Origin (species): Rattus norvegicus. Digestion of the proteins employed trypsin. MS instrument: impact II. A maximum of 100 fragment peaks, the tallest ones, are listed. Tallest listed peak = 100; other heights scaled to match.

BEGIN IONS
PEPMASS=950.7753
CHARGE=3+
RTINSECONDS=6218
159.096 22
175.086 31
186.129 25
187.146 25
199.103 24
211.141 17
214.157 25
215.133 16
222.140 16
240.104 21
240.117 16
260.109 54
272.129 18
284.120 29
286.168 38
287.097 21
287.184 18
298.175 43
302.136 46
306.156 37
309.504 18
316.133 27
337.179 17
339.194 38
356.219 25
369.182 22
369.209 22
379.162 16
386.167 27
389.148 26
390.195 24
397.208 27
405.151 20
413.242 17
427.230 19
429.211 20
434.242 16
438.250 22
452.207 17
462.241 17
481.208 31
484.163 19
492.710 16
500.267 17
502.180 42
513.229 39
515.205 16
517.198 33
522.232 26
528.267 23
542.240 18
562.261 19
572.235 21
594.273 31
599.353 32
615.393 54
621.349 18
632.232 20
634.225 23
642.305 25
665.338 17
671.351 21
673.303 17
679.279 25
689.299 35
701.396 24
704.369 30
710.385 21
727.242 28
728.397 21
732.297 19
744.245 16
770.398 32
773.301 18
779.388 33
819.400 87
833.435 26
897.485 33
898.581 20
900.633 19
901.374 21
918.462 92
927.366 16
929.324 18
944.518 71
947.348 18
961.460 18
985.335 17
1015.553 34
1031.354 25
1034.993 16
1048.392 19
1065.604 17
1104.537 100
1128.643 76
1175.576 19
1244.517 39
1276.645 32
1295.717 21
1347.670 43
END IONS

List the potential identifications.
- MQEQDEDATLTQLATAWVNLAMGGEK (confidence 99%)

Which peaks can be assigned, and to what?
mz,ion
260.11,b2
386.17,internal QEQ
389.15,b3
390.20,y4
502.18,internal EQDE
517.20,b4
632.23,b5
665.34,y13-H2O++
744.25,b6-NH3
819.40,y8
918.46,y9
929.32,b8-H2O
947.35,b8
1031.35,b9-NH3
1048.39,b9
1104.54,y10
1175.58,y11
1244.52,b11-H2O
1276.65,y12
1347.67,y13

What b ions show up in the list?
b2, b3, b4, b5, b8 and b9.

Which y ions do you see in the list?
y4, y8, y9, y10, y11, y12 and y13.

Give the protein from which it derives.
Coatomer subunit epsilon (Cope, A6KA59), residues 172 to 197 (not unique: other genes encoding it, 1).

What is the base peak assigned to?
The ion y10 accounts for m/z 1104.537: the last 10 residues (WVNLAMGGEK), charge 1+.